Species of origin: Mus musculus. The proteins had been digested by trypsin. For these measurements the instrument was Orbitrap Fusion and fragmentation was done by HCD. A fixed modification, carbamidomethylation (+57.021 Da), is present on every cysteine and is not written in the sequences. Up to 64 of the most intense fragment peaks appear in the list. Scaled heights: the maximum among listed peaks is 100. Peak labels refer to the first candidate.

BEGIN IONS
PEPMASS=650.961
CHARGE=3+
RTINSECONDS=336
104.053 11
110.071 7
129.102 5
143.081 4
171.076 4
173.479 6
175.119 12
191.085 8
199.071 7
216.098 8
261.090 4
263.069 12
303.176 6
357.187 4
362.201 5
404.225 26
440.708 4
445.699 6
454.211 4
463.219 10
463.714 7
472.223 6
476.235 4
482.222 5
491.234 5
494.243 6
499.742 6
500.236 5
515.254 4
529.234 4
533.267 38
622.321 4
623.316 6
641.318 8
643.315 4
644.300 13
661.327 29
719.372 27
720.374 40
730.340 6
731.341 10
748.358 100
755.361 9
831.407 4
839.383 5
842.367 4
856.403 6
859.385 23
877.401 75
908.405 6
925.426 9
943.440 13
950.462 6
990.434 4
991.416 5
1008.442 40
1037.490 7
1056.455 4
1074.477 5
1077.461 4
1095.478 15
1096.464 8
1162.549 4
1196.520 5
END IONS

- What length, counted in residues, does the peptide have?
  It contains 15 residues.

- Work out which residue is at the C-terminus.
  It is arginine (R).

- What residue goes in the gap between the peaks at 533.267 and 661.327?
  The step is 128.060; glutamine (Q) has residue mass 128.059 and matches it.

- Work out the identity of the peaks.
  y1: 175.119
y2: 303.176
y3: 404.225
y4: 533.267
y5: 661.327
y6: 748.358
y7: 877.401
y8: 1008.442
y9: 1095.478
y10: 1196.520
b2: 357.187
b3: 494.243
b4: 641.318
b5: 755.361
b6: 856.403
b7: 943.440
b7++: 472.223
b8: 1074.477
y4-H2O: 515.254
y5-H2O: 643.315
y5-NH3: 644.300
y6-H2O: 730.340
y7-H2O: 859.385
y8-H2O: 990.434
y8-NH3: 991.416
y9-H2O: 1077.461
b3-H2O: 476.235
b6-NH3: 839.383
b7-H2O: 925.426
b7-H2O++: 463.219
b7-NH3++: 463.714
b8-NH3++: 529.234
int(NT): 216.098
int(ME): 261.090
M immonium: 104.053
H immonium: 110.071

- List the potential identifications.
  NK(+114.04)HFNTSMESQETQR, 99%

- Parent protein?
  Immunity-related GTPase family M protein 2 (Irgm2, A0A140LIF8), residues 315 to 329; it is shared, with other genes numbering 1.

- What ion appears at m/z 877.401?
  At m/z 877.401 the ion is y7, which denotes the last 7 residues (ESQETQR), charge 1+.

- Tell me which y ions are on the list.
  y1, y2, y3, y4, y5, y6, y7, y8, y9 and y10.